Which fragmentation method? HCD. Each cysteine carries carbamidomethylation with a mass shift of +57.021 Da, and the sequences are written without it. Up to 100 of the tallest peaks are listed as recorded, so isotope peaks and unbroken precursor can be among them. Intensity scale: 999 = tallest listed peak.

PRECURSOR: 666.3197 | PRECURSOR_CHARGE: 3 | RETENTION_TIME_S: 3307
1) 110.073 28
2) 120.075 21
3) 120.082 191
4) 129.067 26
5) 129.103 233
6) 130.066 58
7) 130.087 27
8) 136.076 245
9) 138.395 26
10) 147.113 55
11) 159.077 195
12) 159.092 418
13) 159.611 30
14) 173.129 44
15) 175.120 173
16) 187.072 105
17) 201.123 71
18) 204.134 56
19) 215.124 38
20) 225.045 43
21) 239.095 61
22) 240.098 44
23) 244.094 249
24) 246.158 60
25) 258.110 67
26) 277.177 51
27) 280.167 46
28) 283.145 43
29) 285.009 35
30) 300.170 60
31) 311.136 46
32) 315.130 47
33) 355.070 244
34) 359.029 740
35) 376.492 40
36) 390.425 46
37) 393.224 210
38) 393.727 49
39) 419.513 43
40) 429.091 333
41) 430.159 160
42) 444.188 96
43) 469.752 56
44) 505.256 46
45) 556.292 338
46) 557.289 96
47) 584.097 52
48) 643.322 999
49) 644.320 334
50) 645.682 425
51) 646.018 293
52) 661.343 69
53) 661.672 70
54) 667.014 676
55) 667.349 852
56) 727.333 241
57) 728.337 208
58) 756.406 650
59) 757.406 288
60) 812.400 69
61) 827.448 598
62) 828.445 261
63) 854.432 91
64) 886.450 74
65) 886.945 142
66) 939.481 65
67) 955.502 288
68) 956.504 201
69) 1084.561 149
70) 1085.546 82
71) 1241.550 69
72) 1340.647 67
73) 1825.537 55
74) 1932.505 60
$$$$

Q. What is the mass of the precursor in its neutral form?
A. Take the m/z, subtract 1.00728, multiply what remains by 3, and you get 1995.937 Da.

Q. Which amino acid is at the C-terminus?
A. Arginine, symbol R.

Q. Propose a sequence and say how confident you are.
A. GEQDPSLWEQALSYFAR (99%)

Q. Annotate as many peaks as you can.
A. 175.120 y1; 246.158 y2; 393.224 y3; 556.292 y4; 643.322 y5; 756.406 y6; 827.448 y7; 955.502 y8; 1084.561 y9; 187.072 b2; 315.130 b3; 430.159 b4; 727.333 b7; 1241.550 b11; 159.077 a2; 173.129 internal-SL-28; 201.123 internal-SL; 240.098 internal-EQ-18; 244.094 internal-QD; 258.110 internal-EQ; 300.170 internal-LW; 444.188 internal-WEQ; 120.082 imm. F; 136.076 imm. Y; 159.092 imm. W; 644.320 y5 iso1; 728.337 b7 iso1; 757.406 y6 iso1; 828.445 y7 iso1; 956.504 y8 iso1